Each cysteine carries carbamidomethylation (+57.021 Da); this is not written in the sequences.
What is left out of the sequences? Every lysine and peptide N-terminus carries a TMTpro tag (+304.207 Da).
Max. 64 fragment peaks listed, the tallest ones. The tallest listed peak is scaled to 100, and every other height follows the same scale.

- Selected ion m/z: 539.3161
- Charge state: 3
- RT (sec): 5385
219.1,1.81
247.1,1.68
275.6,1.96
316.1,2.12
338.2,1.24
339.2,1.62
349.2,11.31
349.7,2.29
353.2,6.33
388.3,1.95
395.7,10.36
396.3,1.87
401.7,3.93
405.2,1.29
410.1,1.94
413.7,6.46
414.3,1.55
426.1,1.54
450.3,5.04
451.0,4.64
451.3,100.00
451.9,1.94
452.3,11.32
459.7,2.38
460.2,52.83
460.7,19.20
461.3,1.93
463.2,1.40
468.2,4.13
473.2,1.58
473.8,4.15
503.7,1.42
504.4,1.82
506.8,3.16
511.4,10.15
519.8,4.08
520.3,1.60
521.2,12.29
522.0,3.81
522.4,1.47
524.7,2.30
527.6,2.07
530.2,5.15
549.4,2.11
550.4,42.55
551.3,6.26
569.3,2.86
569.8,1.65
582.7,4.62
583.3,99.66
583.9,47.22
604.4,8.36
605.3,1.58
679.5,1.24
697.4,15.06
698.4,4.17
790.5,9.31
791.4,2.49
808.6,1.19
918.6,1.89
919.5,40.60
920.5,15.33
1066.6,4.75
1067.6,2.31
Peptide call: DLAWEFVK
Conf.: very high
Alternative assignments: none
Modifications: only the fixed ones
Chemical formula: C65[13C]14H120N12[15N]4O19
Monoisotopic mass: 1614.9267 Da
Error: -0.1 ppm
Share of listed intensity explained: 69%
Bond coverage: 5 of 7
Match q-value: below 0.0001
Protein: Sugar ABC transporter, sugar-binding protein (KY5_1999c, A0A291Q6B2)
Precursor neutral mass: 1614.926 Da
Order not shown by the fragments: D1-A3
Assignments:
  349.2 y(3)++
  395.7 b(4)++
  413.7 y(4)++
  451.3 y(1)+
  460.2 b(5)++
  506.8 y(5)++
  524.7 b(6)-H2O++
  550.4 y(2)+
  551.3 y(2)+ iso1
  583.3 b(7)++
  604.4 b(3)+
  605.3 b(3)+ iso1
  697.4 y(3)+
  698.4 y(3)+ iso1
  790.5 b(4)+
  791.4 b(4)+ iso1
  919.5 b(5)+
  920.5 b(5)+ iso1
  1066.6 b(6)+
  1067.6 b(6)+ iso1

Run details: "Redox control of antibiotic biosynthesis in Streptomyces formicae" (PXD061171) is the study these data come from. Species sampled: Streptomyces formicae. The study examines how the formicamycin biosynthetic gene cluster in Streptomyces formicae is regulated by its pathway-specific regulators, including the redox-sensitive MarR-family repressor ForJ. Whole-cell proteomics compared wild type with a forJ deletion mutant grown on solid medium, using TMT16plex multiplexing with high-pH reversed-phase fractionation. Conditions of this sample: material: whole-cell biomass; medium: SFM agar; time: 5 days growth. Digestion was done with trypsin. Fragmentation: CID; instrument: Orbitrap Eclipse. The fragment scans are low resolution (about ±0.5 m/z).